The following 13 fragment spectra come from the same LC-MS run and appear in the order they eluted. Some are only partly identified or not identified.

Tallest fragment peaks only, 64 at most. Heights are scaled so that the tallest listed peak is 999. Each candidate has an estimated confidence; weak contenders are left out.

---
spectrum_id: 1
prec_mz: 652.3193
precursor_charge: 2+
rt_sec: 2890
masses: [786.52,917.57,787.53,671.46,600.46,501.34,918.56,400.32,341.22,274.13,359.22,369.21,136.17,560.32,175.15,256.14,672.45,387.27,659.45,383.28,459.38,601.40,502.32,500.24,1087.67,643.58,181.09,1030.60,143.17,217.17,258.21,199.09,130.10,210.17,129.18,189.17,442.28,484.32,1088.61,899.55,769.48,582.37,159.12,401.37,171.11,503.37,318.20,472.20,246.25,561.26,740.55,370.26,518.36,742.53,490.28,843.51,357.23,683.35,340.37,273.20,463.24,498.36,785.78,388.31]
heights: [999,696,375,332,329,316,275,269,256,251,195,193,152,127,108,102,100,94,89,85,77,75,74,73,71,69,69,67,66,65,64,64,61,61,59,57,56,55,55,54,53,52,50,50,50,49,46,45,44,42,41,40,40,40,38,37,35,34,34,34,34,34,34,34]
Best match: ESGLMN[+0.9840]AVTPQR (confidence 90%)
Order taken from the database: E1-S2, P10-Q11
Peak labels:
y1+: 175.15
y3+: 400.32
y4+: 501.34
y5+: 600.46
y6+: 671.46
y7+: 786.52
y8+: 917.57
y8++: 459.38
y9+: 1030.60
y10+: 1087.67
b2+: 217.17
b3+: 274.13
b4+: 387.27
b5+: 518.36
y3-NH3+: 383.28
y4-NH3+: 484.32
y5-H2O+: 582.37
y7-NH3+: 769.48
y8-H2O+: 899.55
b2-H2O+: 199.09
b3-H2O+: 256.14
b4-H2O+: 369.21
b5-H2O+: 500.24
a2+: 189.17
a3+: 246.25
a4+: 359.22
a5+: 490.28
b4+ M+1: 388.31
y3+ M+1: 401.37
y4+ M+1: 502.32
y5+ M+1: 601.40
y6+ M+1: 672.45
y7+ M+1: 787.53
y8+ M+1: 918.56
y10+ M+1: 1088.61

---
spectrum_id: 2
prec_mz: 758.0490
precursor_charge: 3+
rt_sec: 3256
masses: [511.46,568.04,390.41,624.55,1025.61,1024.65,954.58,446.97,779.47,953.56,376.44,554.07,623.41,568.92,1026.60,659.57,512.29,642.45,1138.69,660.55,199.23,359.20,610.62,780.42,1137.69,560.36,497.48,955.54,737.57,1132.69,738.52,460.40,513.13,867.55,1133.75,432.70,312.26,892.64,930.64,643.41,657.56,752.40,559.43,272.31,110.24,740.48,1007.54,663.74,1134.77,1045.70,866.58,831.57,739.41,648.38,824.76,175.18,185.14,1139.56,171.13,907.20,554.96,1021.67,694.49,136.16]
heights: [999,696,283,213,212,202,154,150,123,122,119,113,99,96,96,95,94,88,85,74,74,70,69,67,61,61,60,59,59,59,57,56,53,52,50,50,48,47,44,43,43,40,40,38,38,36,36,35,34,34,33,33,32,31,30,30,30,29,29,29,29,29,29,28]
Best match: VRQEEHIELIASENYTSPR selected as M+1 (confidence 85%)
Order taken from the database: V1-E5, T16-S17
Peak labels:
y1+: 175.18
y2+: 272.31
y4+: 460.40
y5+: 623.41
y5++: 312.26
y6+: 737.57
y7+: 866.58
y8+: 953.56
y9+: 1024.65
y10+: 1137.69
b5+: 642.45
b6+: 779.47
b6++: 390.41
b7+: 892.64
b7++: 446.97
b8+: 1021.67
b8++: 511.46
b9++: 568.04
b10++: 624.55
y9-NH3+: 1007.54
Imm-H: 110.24
Imm-Y: 136.16
b5+ M+1: 643.41
b6+ M+1: 780.42

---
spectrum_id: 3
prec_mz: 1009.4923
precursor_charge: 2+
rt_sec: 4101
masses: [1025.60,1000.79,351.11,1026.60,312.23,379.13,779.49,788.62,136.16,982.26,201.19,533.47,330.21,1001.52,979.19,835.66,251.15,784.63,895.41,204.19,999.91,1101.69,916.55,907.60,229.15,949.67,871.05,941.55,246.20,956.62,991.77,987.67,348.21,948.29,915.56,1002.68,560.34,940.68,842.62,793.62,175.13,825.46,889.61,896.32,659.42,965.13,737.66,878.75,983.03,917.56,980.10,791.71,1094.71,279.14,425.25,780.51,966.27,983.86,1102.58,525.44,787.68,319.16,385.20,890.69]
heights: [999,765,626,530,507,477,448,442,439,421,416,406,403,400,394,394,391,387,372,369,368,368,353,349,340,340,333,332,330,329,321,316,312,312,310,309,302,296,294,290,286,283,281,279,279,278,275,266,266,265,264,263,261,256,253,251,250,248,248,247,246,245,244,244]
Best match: DITLTSTCEHHFVTIDGK selected as M+1 (confidence 90%)
Peak labels:
y2+: 204.19
y3+: 319.16
y5+: 533.47
y7+: 779.49
y8+: 916.55
y13++: 737.66
b2+: 229.15
b3+: 330.21
b10+: 1101.69
b14++: 793.62
b16++: 907.60
b3-H2O+: 312.23
b4-H2O+: 425.25
a2+: 201.19
prec-H2O++: 999.91
y7+ M+1: 780.51
y8+ M+1: 917.56
b10+ M+1: 1102.58

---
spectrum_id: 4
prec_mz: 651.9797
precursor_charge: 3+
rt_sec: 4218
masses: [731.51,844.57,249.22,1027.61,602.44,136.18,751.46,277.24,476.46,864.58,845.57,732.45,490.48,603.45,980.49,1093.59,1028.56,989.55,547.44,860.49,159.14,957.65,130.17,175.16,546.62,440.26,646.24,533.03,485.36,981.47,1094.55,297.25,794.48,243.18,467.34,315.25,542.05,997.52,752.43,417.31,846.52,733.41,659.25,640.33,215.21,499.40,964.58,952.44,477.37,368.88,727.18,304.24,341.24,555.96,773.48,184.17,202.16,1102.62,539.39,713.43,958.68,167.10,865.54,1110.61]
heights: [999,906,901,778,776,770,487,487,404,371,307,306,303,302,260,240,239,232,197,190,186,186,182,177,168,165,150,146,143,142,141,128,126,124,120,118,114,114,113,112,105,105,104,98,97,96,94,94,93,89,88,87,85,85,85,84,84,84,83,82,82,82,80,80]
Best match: QMNQHN[+0.9840]GWLLEGQIER (confidence 70%) or QMN[+0.9840]QHNGWLLEGQIER (confidence 15%) or QMNQ[+0.9840]HNGWLLEGQIER (confidence 5%)
Peak labels for the first candidate:
y1+: 175.16
y2+: 304.24
y3+: 417.31
y5+: 602.44
y6+: 731.51
y7+: 844.57
y8+: 957.65
y12++: 727.18
b8+: 997.52
b8++: 499.40
b9+: 1110.61
b9++: 555.96
y6-H2O+: 713.43
b2-NH3+: 243.18
b8-H2O++: 490.48
b4-NH3+ or y12+++: 485.36
prec-H2O+++: 646.24
Imm-W: 159.14
y5+ M+1: 603.45
y6+ M+1: 732.45
y7+ M+1: 845.57
y8+ M+1: 958.68

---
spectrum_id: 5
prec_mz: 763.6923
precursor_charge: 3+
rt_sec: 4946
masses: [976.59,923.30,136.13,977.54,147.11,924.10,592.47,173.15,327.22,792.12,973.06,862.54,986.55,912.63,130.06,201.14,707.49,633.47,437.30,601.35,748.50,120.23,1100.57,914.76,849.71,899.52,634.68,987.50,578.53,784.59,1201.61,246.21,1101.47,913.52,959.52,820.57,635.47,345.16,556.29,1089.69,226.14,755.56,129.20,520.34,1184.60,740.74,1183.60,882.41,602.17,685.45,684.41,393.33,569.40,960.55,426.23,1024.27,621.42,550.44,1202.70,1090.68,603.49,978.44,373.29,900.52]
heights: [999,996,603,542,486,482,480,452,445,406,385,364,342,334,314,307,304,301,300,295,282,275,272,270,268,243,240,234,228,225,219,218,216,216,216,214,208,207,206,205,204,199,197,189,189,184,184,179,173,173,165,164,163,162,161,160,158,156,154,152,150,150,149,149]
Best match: GSVTVFDSQGNAHDMSVYFVK selected as M+1 (confidence 70%) or GSVTVFDSQ[+0.9840]GNAHDMSVYFVK (confidence 10%) or GSVTVFDSQGN[+0.9840]AHDMSVYFVK (confidence 5%)
Peak labels for the first candidate:
y1+: 147.11
y2+: 246.21
y3+: 393.33
y4+: 556.29
y7++: 437.30
y12++: 684.41
y13++: 748.50
y14++: 792.12
y15++: 849.71
y16++: 923.30
b4+: 345.16
y1-H2O+: 129.20
b3-H2O+: 226.14
b4-H2O+: 327.22
b5-H2O+: 426.23
Imm-F: 120.23
Imm-Y: 136.13

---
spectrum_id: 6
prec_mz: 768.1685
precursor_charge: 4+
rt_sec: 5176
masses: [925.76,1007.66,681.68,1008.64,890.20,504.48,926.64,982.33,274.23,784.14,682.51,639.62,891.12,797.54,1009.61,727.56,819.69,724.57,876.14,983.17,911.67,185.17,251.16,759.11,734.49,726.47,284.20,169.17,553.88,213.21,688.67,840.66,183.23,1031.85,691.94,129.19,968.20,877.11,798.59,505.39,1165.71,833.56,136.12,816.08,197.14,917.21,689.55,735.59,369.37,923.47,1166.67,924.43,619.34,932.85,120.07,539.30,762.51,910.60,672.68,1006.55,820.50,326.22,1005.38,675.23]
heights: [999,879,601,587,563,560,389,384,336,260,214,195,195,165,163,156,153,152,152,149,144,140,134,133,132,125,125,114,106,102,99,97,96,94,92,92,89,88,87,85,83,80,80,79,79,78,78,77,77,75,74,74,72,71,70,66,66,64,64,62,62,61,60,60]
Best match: VLALAALHHHVDVASEDALVPLASHLDVR selected as M+1 (confidence 75%)
Peak labels:
y2+: 274.23
y6+: 726.47
y7+: 797.54
y8+: 910.60
y9+: 1007.66
y9++: 504.48
y10++: 553.88
b2+: 213.21
b3+: 284.20
b6+: 539.30
b14++: 724.57
b17++: 890.20
b18++: 925.76
b19++: 982.33
b20++: 1031.85
a2+: 185.17
a4+: 369.37
b12++ or y5+: 639.62
b15-H2O++ or y14-H2O++: 759.11
y7+ M+1: 798.59
y9+ M+1: 1008.64

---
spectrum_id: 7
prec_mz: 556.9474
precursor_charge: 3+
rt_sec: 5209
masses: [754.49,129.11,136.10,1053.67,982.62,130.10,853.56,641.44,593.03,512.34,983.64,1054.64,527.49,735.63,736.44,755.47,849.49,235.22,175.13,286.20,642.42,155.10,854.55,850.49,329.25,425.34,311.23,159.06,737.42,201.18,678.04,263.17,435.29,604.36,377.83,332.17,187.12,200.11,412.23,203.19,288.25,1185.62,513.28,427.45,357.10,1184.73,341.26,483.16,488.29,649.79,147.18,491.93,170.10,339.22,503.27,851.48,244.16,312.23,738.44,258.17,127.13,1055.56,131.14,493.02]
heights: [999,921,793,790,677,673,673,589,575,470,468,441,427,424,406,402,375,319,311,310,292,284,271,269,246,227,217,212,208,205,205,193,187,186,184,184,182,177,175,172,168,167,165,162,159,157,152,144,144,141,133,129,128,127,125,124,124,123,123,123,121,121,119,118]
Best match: GAAN[+0.9840]GLMAEVLESHIR (confidence 90%)
Order taken from the database: G1-A2
Peak labels:
y1+: 175.13
y2+: 288.25
y3+: 425.34
y4+: 512.34
y5+: 641.44
y6+: 754.49
y6++: 377.83
y7+: 853.56
y8+: 982.62
y8++: 491.93
y9+: 1053.67
y9++: 527.49
y10+: 1184.73
y10++: 593.03
y11++: 649.79
y12++: 678.04
y13++: 735.63
b2+: 129.11
b3+: 200.11
y7++ or y11-H2O+++: 427.45
y4+ M+1: 513.28
y5+ M+1: 642.42
y6+ M+1: 755.47
y7+ M+1: 854.55
y8+ M+1: 983.64
y9+ M+1: 1054.64

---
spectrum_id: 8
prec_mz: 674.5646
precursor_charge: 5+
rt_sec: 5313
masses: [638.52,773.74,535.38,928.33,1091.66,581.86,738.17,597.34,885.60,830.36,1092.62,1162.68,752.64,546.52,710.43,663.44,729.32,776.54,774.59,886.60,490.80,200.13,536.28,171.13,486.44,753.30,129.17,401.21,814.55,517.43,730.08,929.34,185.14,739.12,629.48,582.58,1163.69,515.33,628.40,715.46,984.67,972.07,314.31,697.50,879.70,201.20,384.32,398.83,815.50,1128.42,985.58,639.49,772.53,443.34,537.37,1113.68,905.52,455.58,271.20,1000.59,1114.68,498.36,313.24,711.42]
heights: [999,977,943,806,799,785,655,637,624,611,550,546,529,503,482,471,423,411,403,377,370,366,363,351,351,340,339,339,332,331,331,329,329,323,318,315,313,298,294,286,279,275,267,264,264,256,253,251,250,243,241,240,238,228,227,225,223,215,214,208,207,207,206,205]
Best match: GKTDLISVAVEPTDSPVIAQ[+0.9840]ALAGEEIKPGPHK (confidence 90%)
Order taken from the database: G1-L5, P12-D14, S15-V17, I18-A21, G24-E25, P29-K33
Peak labels:
y5+: 535.38
y6+: 663.44
y7+: 776.54
y8+: 905.52
y10+: 1091.66
y10++: 546.52
y11+: 1162.68
y11++: 581.86
y12++: 638.52
y16++: 830.36
y19++: 972.07
b5+: 515.33
b6+: 628.40
b7+: 715.46
b8+: 814.55
b9+: 885.60
b9++: 443.34
b10+: 984.67
b11+: 1113.68
y1-H2O+: 129.17
b4-H2O+: 384.32
b5-NH3+: 498.36
b7-H2O+: 697.50
y5+ M+1: 536.28
b9+ M+1: 886.60
y10+ M+1: 1092.62
y11+ M+1: 1163.69

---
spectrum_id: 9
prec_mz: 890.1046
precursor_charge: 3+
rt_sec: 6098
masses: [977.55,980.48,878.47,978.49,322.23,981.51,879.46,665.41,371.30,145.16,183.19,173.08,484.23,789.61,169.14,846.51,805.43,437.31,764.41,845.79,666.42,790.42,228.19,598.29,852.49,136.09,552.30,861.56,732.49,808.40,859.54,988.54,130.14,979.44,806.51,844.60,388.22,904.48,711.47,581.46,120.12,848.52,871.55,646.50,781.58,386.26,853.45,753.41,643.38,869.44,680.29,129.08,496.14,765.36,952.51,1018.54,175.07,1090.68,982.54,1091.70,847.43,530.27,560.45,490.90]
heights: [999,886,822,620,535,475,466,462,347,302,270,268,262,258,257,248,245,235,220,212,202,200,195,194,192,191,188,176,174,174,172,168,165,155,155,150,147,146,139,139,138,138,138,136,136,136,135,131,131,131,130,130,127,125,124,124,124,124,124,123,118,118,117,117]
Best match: TAEGGAEHVQPITGDNIVNVLDDFR selected as M+1 (confidence 85%)
Order taken from the database: T1-A2, E3-H8, P11-T13, G14-D15
Peak labels:
y1+: 175.07
y2+: 322.23
y3+: 437.31
y4+: 552.30
y5+: 665.41
y6+: 764.41
y7+: 878.47
y8+: 977.55
y9+: 1090.68
y15++: 844.60
b2+: 173.08
b8+: 753.41
b9+: 852.49
b10+: 980.48
b10++: 490.90
b13++: 646.50
b15++: 732.49
b7-H2O+: 598.29
a2+: 145.16
a5+: 388.22
b16++ or y22+++: 789.61
b19++ or a10+: 952.51
Imm-F: 120.12
y5+ M+1: 666.42
y6+ M+1: 765.36
b9+ M+1: 853.45
y7+ M+1: 879.46
y8+ M+1: 978.49
b10+ M+1: 981.51

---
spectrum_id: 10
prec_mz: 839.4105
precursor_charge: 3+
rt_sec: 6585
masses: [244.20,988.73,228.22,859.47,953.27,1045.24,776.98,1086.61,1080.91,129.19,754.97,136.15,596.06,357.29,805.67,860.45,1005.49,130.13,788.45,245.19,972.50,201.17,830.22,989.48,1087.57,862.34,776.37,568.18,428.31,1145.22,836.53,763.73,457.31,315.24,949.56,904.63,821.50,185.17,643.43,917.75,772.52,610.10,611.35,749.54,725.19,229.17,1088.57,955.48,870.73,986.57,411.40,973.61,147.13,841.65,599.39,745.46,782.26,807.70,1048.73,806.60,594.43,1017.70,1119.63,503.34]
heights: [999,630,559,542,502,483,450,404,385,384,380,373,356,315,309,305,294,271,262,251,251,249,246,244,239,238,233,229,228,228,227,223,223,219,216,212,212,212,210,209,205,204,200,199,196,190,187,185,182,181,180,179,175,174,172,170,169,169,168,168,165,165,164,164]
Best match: LNEALAAQGDNVVINLASDEYFK, carrying a sodium ion in place of a proton (+21.982 Da) at an undetermined site (confidence 90%)
Peak labels:
y1+: 147.13
y3+: 457.31
y6+: 788.45
y7+: 859.47
y8+: 972.50
y9+: 1086.61
y16++: 917.75
y17++: 953.27
y18++: 988.73
y19++: 1045.24
y20++: 1080.91
y21++: 1145.22
b2+: 228.22
b3+: 357.29
b4+: 428.31
b10+: 1005.49
b11+: 1119.63
b12++: 610.10
y1-H2O+: 129.19
y8-NH3+: 955.48
b6-H2O+: 594.43
Imm-Y: 136.15
y7+ M+1: 860.45
y8+ M+1: 973.61
y9+ M+1: 1087.57

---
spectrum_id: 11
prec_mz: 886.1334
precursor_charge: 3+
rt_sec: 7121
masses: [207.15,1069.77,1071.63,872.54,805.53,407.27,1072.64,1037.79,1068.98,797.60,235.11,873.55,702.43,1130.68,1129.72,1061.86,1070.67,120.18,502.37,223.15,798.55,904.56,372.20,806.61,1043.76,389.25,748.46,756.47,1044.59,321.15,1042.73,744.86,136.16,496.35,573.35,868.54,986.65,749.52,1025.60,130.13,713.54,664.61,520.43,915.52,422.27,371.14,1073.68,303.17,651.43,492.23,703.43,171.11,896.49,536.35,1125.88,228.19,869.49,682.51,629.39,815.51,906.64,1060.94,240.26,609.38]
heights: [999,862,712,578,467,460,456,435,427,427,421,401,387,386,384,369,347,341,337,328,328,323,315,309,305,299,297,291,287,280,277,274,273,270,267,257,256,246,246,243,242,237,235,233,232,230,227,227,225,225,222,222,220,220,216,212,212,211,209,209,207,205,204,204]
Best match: SFGDIPLVHGM[+15.9949]PFISGIGIEALQNK (confidence 65%)
Peak labels:
y3+: 389.25
y4+: 502.37
y5+: 573.35
y6+: 702.43
y7+: 815.51
y8+: 872.54
y11+: 1129.72
b2+: 235.11
b4+: 407.27
b5+: 520.43
y1-NH3+: 130.13
y10-NH3+: 1025.60
a2+: 207.15
y10+ or b20++: 1042.73
y21++ or b22-H2O++: 1125.88
Imm-F: 120.18
y6+ M+1: 703.43
y8+ M+1: 873.55

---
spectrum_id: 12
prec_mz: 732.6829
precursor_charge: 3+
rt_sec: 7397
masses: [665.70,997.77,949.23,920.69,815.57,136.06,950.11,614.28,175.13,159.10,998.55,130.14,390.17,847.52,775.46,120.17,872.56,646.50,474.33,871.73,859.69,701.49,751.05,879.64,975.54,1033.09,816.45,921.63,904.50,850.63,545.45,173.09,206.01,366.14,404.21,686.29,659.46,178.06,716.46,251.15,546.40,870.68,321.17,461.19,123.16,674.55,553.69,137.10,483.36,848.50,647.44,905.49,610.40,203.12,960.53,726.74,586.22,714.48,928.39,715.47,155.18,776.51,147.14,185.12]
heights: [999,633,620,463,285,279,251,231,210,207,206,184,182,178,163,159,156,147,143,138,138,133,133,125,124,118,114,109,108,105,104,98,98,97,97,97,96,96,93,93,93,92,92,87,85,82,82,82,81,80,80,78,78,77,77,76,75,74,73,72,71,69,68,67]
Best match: not identified

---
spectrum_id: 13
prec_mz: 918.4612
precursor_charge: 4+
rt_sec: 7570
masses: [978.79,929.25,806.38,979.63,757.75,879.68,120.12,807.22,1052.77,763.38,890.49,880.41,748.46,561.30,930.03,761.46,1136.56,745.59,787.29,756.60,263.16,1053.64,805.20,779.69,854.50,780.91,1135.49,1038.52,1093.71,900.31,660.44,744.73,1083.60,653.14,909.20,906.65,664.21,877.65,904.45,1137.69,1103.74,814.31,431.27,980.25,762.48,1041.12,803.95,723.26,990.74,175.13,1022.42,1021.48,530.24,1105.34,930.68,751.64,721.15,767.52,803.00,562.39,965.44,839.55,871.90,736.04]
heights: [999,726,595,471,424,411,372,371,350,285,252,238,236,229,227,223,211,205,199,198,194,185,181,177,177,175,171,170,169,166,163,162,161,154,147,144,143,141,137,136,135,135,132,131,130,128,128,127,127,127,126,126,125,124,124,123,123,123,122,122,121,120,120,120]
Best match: GIN[+0.9840]LLHELVQAHYPGDVVFTTAASDMETVSEAVR (confidence 50%) or GINLLHELVQAHYPGDVVFTTAASDMETVSEAVR selected as M+1 (confidence 35%)
Peak labels for the first candidate:
y1+: 175.13
y5+: 561.30
y6+: 660.44
y7+: 761.46
y8+: 890.49
y9+: 1021.48
y10+: 1136.56
b9+: 990.74
b12++: 664.21
b13++: 745.59
b17++: 929.25
b18++: 978.79
b19++: 1052.77
b20+++: 736.04
Imm-F: 120.12
y7+ M+1: 762.48
y10+ M+1: 1137.69

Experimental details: The digesting enzyme was trypsin. Measured on Orbitrap Fusion (HCD). Fragments were measured at unit resolution, so match them within 0.5 m/z.